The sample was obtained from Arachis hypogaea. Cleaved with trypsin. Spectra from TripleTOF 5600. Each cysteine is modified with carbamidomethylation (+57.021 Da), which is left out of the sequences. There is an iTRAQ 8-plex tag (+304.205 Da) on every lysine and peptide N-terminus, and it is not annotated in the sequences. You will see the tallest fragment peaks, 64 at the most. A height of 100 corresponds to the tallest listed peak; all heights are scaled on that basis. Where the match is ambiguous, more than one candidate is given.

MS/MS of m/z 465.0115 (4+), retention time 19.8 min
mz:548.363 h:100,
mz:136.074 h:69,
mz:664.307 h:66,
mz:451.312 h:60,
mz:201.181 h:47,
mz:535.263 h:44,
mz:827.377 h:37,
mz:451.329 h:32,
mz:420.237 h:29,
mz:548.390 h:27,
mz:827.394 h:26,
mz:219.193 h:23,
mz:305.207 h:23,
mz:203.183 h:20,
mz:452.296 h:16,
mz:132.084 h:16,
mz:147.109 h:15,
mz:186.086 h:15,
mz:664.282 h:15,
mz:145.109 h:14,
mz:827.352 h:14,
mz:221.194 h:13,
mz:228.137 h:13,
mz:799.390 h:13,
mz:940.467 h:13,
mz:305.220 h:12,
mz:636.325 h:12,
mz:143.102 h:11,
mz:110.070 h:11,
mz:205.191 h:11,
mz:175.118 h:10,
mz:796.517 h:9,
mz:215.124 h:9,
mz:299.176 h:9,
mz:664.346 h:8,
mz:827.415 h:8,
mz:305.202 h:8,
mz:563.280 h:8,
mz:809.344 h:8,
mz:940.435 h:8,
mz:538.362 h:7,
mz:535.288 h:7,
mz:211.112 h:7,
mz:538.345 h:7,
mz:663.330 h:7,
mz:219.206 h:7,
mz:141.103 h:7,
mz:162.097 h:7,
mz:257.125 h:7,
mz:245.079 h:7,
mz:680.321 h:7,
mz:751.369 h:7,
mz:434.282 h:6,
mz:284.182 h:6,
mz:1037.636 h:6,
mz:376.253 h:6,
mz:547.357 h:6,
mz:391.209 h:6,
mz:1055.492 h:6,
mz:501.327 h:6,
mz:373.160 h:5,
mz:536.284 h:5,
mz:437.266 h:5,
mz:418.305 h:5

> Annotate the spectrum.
[(451.312, "y1"), (548.363, "y2"), (420.237, "b1"), (535.263, "b2"), (664.307, "b3"), (827.377, "b4"), (940.467, "b5"), (434.282, "y1-NH3"), (809.344, "b4-H2O"), (636.325, "a3"), (186.086, "int NA"), (136.074, "immonium Y")]

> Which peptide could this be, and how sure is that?
DDEYLNAAIPK
Est. probability: 99%

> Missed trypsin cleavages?
The peptide contains none.

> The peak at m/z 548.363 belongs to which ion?
The ion at m/z 548.363 is y2, corresponding to the last 2 residues (PK), charge 1+.